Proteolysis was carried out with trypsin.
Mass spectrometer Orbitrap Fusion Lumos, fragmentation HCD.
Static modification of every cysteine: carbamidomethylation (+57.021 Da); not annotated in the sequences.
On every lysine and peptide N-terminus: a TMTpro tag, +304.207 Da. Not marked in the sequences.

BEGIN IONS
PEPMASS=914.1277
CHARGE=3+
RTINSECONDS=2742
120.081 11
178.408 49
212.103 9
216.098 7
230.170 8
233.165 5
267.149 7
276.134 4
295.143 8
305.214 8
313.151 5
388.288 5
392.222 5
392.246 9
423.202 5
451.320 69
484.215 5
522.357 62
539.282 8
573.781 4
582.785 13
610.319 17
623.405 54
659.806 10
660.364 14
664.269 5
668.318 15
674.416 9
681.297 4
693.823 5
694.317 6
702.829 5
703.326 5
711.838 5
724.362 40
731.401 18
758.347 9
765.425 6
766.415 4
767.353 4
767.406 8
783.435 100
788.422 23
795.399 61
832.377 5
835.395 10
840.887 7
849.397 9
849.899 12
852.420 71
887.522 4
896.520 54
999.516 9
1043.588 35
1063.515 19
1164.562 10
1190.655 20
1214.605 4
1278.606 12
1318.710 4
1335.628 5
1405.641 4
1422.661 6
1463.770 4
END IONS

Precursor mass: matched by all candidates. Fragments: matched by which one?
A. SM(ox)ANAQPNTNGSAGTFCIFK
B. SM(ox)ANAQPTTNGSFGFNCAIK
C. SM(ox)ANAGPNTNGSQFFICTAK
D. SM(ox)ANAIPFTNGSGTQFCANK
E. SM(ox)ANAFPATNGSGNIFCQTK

SM(ox)ANAGPNTNGSQFFICTAK, option C. Matched fragment ions of the b and y series: 6 for A, 6 for B, 20 for C, 6 for D and 6 for E.

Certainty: high
Matched peaks: 451.320 y1 | 522.357 y2 | 623.405 y3 | 783.435 y4 | 392.222 y4^2+ | 896.520 y5 | 1043.588 y6 | 1190.655 y7 | 1318.710 y8 | 392.246 b1 | 539.282 b2 | 610.319 b3 | 724.362 b4 | 795.399 b5 | 852.420 b6 | 1063.515 b8 | 1164.562 b9 | 1278.606 b10 | 1335.628 b11 | 1422.661 b12 | 765.425 y4-H2O | 766.415 y4-NH3 | 660.364 b4-CH4SO | 731.401 b5-CH4SO | 788.422 b6-CH4SO | 835.395 b6-NH3 | 999.516 b8-CH4SO | 1214.605 b10-CH4SO | 1405.641 b12-NH3 | 767.406 a5 | 212.103 internal PN | 216.098 internal NT | 267.149 internal FF-CO | 276.134 internal QF | 295.143 internal FF | 313.151 internal PNT | 423.202 internal QFF | 484.215 internal PNTNG | 120.081 imm F | 305.214 tag ion